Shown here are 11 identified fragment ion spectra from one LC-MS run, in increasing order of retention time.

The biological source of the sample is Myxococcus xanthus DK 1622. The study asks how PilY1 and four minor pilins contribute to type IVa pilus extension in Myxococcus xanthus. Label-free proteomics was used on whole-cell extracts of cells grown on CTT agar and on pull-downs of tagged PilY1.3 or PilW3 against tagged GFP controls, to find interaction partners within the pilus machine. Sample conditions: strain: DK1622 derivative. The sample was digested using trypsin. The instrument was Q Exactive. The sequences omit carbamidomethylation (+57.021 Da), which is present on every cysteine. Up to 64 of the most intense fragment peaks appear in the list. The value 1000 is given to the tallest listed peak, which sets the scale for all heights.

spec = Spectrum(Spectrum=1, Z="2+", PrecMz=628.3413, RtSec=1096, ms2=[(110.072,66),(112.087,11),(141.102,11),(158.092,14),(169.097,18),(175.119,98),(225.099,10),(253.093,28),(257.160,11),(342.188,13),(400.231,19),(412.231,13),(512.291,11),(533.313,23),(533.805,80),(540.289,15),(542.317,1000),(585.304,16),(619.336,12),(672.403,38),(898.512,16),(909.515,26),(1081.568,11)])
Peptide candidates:
1. GDPASRPSTLVR, fairly confident, 90%
Modified residues: none | Elemental formula: C52H90N18O18 | Precursor mass error: -0.0 ppm | Intensity explained: 87% | From protein: 3,4-dihydroxy-2-butanone 4-phosphate synthase (ribBA, Q1D6W6) | Position in protein: 246-257 | Neutral mass: 1254.668 Da
Peaks accounted for: y10 2+ 542.317, y1 175.119, y10-NH3 2+ 533.805, y6 672.403, y10-H2O 2+ 533.313, internal PA 169.097, y8-NH3 898.512, y1-NH3 158.092, internal PASR 412.231, p-H2O 2+ 619.336, b11 1081.568, internal PA-CO 141.102, Imm-R-NH3 112.087, y2-NH3 257.160

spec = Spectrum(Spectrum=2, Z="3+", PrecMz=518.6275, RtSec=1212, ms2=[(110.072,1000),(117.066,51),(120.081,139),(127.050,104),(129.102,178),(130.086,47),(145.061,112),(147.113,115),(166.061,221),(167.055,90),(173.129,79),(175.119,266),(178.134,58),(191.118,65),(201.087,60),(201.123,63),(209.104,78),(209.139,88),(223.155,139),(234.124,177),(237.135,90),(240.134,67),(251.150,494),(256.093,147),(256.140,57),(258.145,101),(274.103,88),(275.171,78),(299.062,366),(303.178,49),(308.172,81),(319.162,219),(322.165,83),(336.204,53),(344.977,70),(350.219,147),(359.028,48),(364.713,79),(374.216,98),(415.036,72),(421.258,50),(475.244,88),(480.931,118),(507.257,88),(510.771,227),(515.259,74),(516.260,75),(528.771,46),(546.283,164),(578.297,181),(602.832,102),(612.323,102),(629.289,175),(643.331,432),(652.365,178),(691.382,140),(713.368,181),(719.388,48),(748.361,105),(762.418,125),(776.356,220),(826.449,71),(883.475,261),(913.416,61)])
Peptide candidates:
1. LHVLAHGLTTHAQR, confident, 99%
Modified residues: none | Elemental formula: C68H112N24O18 | Precursor mass error: +1.3 ppm | Intensity explained: 47% | From protein: Co-chaperone DjlA N-terminal domain-containing protein (MXAN_5979, Q1CZQ9) | Position in protein: 215-228 | Neutral mass: 1552.861 Da
Peaks accounted for: Imm-H 110.072, b2 251.150, y1 175.119, y8 883.475, y9 2+ 510.771, y6 713.368, y12 2+ 652.365, y10 2+ 546.283, b3 350.219, a2 223.155, y13 3+ 480.931, y11 2+ 602.832, y5 612.323, y3 374.216, internal HV 237.135, internal HV-CO 209.139, internal HGL 308.172, b7 2+ 364.713, internal AH 209.104, y7 826.449, y4 2+ 256.140, b6 2+ 336.204, b8 2+ 421.258, y2 303.178

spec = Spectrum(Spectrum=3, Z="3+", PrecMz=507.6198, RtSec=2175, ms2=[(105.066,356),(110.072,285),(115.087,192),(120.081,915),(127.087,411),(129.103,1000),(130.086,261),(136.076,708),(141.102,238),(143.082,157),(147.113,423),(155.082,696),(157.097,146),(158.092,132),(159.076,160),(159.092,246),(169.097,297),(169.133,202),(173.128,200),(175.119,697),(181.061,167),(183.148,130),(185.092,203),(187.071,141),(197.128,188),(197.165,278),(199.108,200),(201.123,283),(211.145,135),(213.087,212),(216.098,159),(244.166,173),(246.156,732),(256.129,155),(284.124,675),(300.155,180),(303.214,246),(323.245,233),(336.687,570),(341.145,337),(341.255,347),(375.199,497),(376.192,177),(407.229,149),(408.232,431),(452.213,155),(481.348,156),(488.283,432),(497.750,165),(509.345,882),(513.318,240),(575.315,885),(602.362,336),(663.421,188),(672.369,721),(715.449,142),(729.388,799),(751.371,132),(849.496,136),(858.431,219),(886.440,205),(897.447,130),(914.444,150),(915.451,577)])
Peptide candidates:
1. KVLPAPGEGPSLEAR, confident, 99%
Modified residues: none | Elemental formula: C67H113N19O21 | Precursor mass error: +1.1 ppm | Intensity explained: 45% | From protein: Saccharopine dehydrogenase NADP binding domain-containing protein (MXAN_4435, Q1D417) | Position in protein: 315-329 | Neutral mass: 1519.838 Da
Peaks accounted for: y5 575.315, b5 509.345, y7 729.388, y2 246.156, y6 672.369, y1 175.119, internal PGE 284.124, y9 915.451, y6 2+ 336.687, y3 375.199, y4 488.283, b3 341.255, internal PGEG 341.145, b3-H2O 323.245, y8 858.431, b7 663.421, y10-H2O 2+ 497.750, a5 481.348, internal PAPGE 452.213, b2-NH3 211.145, y1-NH3 158.092, y9-H2O 897.447

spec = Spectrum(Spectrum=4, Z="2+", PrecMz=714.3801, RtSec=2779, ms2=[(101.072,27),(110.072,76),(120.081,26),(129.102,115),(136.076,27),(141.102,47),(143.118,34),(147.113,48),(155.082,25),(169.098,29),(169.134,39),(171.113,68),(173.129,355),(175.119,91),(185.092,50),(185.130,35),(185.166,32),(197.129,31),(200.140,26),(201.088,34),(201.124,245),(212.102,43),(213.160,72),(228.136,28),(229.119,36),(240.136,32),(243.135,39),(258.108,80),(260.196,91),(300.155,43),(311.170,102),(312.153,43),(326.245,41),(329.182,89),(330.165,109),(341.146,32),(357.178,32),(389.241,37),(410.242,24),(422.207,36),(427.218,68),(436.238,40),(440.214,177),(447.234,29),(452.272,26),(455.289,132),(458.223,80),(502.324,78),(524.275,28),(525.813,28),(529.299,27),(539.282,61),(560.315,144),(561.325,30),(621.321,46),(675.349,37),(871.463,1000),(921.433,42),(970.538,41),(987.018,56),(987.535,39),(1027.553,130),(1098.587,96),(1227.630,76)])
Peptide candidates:
1. TVEAGVPVDLGSQR, confident, 99%
Modified residues: none | Elemental formula: C60H102N18O22 | Precursor mass error: +2.8 ppm | Intensity explained: 64% | From protein: Lipoprotein (MXAN_2563, Q1D991) | Position in protein: 41-54 | Neutral mass: 1426.746 Da
Peaks accounted for: y8 871.463, a2 173.129, b2 201.124, b5-H2O 440.214, y5 560.315, y10 1027.553, b3 330.165, y11 1098.587, y1 175.119, b5 458.223, internal EAG 258.108, y12 1227.630, internal LG 171.113, b6-H2O 539.282, internal VEA 300.155, b3-H2O 312.153, y9 970.538, y8 2+ 436.238, internal VP-CO 169.134, y6 675.349, internal VE 229.119, internal EA 201.088, internal LG-CO 143.118, internal VEAG 357.178, internal VP 197.129, y4 447.234, internal AGV 228.136, Imm-Q 101.072

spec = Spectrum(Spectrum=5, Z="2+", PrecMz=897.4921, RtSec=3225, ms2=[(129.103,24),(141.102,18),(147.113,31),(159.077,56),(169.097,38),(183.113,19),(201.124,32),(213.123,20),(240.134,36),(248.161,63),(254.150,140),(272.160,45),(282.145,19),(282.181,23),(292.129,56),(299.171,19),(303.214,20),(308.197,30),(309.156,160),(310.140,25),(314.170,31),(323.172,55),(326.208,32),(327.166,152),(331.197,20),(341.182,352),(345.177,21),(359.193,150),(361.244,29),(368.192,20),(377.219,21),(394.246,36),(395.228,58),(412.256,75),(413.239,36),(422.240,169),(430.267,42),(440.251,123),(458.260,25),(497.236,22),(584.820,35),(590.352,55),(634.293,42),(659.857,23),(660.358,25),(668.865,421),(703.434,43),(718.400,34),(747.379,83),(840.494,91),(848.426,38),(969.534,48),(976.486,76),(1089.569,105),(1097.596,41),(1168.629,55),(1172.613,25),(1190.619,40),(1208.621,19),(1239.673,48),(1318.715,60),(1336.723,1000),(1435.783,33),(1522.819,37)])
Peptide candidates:
1. GTLSVPAAQEHLTQLTK, confident, 99%
Modified residues: none | Elemental formula: C78H132N22O26 | Precursor mass error: +0.7 ppm | Intensity explained: 70% | From protein: Glutamine--fructose-6-phosphate aminotransferase [isomerizing] (glmS, A0AAE6FX39) | Position in protein: 424-440 | Neutral mass: 1792.970 Da
Peaks accounted for: y12 1336.723, y12 2+ 668.865, b4-H2O 341.182, b4 359.193, b3-H2O 254.150, b5-H2O 440.251, y7 840.494, y2 248.161, y12-H2O 1318.715, b2 159.077, y5 590.352, y10 1168.629, y8 969.534, y11 1239.673, b3 272.160, y6 703.434, a5 430.267, internal PAAQEH 634.293, y9 1097.596, internal PA 169.097, y14 1522.819, internal PAA 240.134, y10 2+ 584.820, y13 2+ 718.400, y13 1435.783, internal LS 201.124, y1 147.113, y3 361.244, b5 458.260, y12-NH3 2+ 660.358, y1-H2O 129.103, y12-H2O 2+ 659.857, internal PAAQE 497.236, a4 331.197, internal PAAQ 368.192, internal LS-H2O 183.113, internal PA-CO 141.102

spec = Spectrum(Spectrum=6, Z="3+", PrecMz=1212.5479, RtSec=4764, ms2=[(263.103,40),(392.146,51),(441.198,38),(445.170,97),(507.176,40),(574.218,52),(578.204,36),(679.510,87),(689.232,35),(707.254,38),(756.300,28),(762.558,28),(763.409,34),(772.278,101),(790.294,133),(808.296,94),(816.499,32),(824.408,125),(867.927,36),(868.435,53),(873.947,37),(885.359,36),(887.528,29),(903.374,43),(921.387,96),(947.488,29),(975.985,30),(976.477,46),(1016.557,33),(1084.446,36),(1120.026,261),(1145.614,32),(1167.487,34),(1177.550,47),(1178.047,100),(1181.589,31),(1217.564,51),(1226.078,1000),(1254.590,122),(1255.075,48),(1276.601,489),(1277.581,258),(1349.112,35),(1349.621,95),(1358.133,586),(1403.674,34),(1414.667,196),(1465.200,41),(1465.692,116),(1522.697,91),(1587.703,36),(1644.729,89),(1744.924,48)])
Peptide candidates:
1. EAFDEDTLYTPDCQGFVACRDEEAAASTVVLR, confident, 99%
Modified residues: only the fixed ones | Elemental formula: C154H235N41O57S2 | Precursor mass error: +0.7 ppm | Intensity explained: 79% | From protein: Acetyltransferase, GNAT family (MXAN_4161, Q1D4T7) | Position in protein: 176-207 | Neutral mass: 3634.622 Da
Peaks accounted for: y22 2+ 1226.078, y24 2+ 1358.133, y23 2+ 1276.601, y20 2+ 1120.026, y25 2+ 1414.667, b7-H2O 790.294, y15 2+ 824.408, y26 2+ 13C 1465.692, y21 2+ 13C 1178.047, b4-H2O 445.170, b8 921.387, y24-NH3 2+ 1349.621, b7 808.296, y27 2+ 1522.697, y29 2+ 1644.729, b5-H2O 574.218, internal FDE 392.146, y22-NH3 2+ 1217.564, y21 2+ 1177.550, b8-H2O 903.374, y26 2+ 1465.200, internal FD 263.103, b6 707.254, y16 2+ 873.947, b9 1084.446, b6-H2O 689.232, y24-H2O 2+ 1349.112, b10-H2O 1167.487, y10 1016.557, y11 1145.614, y8 816.499, y18 2+ 975.985, y17 2+ 947.488, y9 887.528

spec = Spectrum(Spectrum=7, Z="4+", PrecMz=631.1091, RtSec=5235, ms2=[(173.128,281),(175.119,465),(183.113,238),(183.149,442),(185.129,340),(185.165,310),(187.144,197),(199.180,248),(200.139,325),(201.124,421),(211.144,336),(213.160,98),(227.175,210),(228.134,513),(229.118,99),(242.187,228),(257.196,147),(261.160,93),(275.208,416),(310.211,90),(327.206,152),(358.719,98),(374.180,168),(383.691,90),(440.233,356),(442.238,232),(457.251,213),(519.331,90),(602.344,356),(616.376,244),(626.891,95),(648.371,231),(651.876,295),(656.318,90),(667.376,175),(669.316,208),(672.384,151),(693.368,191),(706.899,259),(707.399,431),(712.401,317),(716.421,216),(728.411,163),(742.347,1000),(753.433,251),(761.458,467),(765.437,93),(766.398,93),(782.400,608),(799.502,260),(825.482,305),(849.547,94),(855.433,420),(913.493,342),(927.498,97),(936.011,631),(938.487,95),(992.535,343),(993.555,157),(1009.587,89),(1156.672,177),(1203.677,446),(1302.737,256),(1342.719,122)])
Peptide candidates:
1. LPKEENAPLVQVGGNTLLEMIKK, fairly confident, 90%
Modified residues: none | Elemental formula: C112H193N29O34S | Precursor mass error: +3.5 ppm | Intensity explained: 36% | From protein: Beta sliding clamp (dnaN, Q1DFQ6) | Position in protein: 118-140 | Neutral mass: 2520.407 Da
Peaks accounted for: b7 782.400, y6 761.458, y11 1203.677, a2 183.149, y13-NH3 2+ 707.399, y2 275.208, b8 2+ 440.233, y11 2+ 602.344, b9 992.535, b2 211.144, y12 2+ 651.876, y13-H2O 2+ 706.899, y12 1302.737, y5 648.371, internal PKEENA 669.316, b6-H2O 693.368, y2-H2O 257.196, y14 2+ 765.437, y4 519.331, internal PLV 310.211

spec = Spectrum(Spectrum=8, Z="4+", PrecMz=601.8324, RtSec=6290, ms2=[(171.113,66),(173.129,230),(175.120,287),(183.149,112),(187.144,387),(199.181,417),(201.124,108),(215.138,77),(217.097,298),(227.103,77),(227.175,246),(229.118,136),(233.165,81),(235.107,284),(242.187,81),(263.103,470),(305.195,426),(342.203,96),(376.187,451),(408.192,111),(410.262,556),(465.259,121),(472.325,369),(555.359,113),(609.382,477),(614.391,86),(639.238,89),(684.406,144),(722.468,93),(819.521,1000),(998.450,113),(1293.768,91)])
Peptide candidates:
1. FDLLLGEEGHEVFVPLHALLR, fairly confident, 90%
Modified residues: none | Elemental formula: C113H174N28O30 | Precursor mass error: +2.3 ppm | Intensity explained: 72% | From protein: Uncharacterized protein (MXAN_5793, Q1D093) | Position in protein: 358-378 | Neutral mass: 2403.300 Da
Peaks accounted for: y7 819.521, y7 2+ 410.262, y5 609.382, b2 263.103, b3 376.187, y5 2+ 305.195, internal LL-CO 199.181, y4 472.325, y1 175.120, a2 235.107, internal LL 227.175, internal DL 229.118, internal DL-CO 201.124, internal DLL 342.203, y6 722.468, y11 1293.768, internal LG 171.113

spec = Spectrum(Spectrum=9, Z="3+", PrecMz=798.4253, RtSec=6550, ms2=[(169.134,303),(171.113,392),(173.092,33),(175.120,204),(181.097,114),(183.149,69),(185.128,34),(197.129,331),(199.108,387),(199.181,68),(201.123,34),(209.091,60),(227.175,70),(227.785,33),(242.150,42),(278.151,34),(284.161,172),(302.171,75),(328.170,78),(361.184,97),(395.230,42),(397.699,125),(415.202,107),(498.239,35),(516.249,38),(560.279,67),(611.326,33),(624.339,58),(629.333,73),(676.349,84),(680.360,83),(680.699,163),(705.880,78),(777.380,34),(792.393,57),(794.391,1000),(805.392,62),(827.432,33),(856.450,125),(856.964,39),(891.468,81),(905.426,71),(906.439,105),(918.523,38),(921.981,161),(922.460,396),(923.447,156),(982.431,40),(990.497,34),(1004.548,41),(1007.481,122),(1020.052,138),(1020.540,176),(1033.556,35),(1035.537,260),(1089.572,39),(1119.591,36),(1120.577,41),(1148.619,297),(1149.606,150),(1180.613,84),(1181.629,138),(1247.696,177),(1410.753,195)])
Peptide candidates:
1. GVPTPVMSTLYVLLQPHAQGER, confident, 99%
Modified residues: none | Elemental formula: C107H173N29O31S | Precursor mass error: -1.3 ppm | Intensity explained: 70% | From protein: 2-dehydropantoate 2-reductase (panE, Q1D7P9) | Position in protein: 295-316 | Neutral mass: 2392.254 Da
Peaks accounted for: y7 794.391, y8 922.460, internal PT-CO 171.113, internal PT 199.108, internal VP 197.129, internal VP-CO 169.134, y10 1148.619, y9 1035.537, y1 175.120, y12 1410.753, y11 1247.696, internal STL-H2O 284.161, y16 2+ 921.981, y18 2+ 1020.052, y7 2+ 397.699, y3 2+ 181.097, internal PVMS 415.202, y3 361.184, internal PVM 328.170, y12 2+ 705.880, internal STL 302.171, internal PVMSTL 629.333, y8-NH3 905.426, internal LL 227.175, internal LL-CO 199.181, y5 560.279, internal LQ 242.150, internal VPTP 395.230, internal PVMST 516.249

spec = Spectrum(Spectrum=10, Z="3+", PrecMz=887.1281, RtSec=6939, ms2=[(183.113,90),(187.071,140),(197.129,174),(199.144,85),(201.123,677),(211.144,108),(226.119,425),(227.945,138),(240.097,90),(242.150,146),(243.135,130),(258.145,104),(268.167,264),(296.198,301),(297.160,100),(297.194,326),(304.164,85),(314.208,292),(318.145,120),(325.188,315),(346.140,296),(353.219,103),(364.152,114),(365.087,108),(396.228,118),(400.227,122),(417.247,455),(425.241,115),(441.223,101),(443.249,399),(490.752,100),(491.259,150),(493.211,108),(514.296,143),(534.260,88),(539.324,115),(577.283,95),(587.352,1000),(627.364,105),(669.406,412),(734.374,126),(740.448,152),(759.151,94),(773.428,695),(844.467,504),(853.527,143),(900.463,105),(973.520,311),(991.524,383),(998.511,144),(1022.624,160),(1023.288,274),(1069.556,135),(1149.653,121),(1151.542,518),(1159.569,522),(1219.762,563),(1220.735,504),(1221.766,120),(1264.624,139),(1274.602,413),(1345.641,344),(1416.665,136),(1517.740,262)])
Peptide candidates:
1. SLLEIAGYPVVTAADGEEAWGILER, confident, 99%
Modified residues: none | Elemental formula: C120H187N29O39 | Precursor mass error: +3.1 ppm | Intensity explained: 50% | From protein: histidine kinase (cheA4, Q1D8X0) | Position in protein: 744-768 | Neutral mass: 2658.362 Da
Peaks accounted for: y5 587.352, y6 773.428, b2 201.123, y10 1159.569, y7 844.467, y3 417.247, y11 1274.602, b4 443.249, y12 1345.641, y8 973.520, b3-H2O 296.198, b3 314.208, y14 1517.740, internal PV 197.129, internal IAG 242.150, internal AD 187.071, y13 1416.665, internal LE 243.135, y3-NH3 400.227, internal GYP 318.145, b4-H2O 425.241, b6 627.364, b2-H2O 183.113, y2 304.164, internal VV 199.144

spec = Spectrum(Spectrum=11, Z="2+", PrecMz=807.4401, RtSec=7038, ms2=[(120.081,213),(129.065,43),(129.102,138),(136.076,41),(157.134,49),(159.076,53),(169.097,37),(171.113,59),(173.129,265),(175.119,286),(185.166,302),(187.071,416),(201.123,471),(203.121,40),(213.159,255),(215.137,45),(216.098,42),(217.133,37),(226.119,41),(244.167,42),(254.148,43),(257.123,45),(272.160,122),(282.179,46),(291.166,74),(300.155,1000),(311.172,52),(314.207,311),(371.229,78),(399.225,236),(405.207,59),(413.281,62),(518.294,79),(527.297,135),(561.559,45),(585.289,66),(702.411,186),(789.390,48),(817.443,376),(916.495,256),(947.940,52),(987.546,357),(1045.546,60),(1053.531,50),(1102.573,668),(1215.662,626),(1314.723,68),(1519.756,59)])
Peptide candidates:
1. GELVLDAVDALLTER, confident, 99%
Modified residues: none | Elemental formula: C70H120N18O25 | Precursor mass error: -1.0 ppm | Intensity explained: 68% | From protein: Cysteine desulfurase (sufS, Q1DD57) | Position in protein: 151-165 | Neutral mass: 1612.866 Da
Peaks accounted for: b3 300.155, y10 1102.573, y11 1215.662, b2 187.071, y7 817.443, y9 987.546, internal LV-CO 185.166, y1 175.119, y8 916.495, internal LV 213.159, b4 399.225, y6 702.411, a3 272.160, y4 518.294, a4 371.229, y12 1314.723, y3 405.207, internal AV 171.113, a2 159.076, internal LT 215.137
Probably co-isolated: SIIVLGAGAVGCEFASVFNHVGSK/3 at m/z 807.09, with b2 201.123, y3 291.166, b3 314.207, y5 527.297, y10 1045.546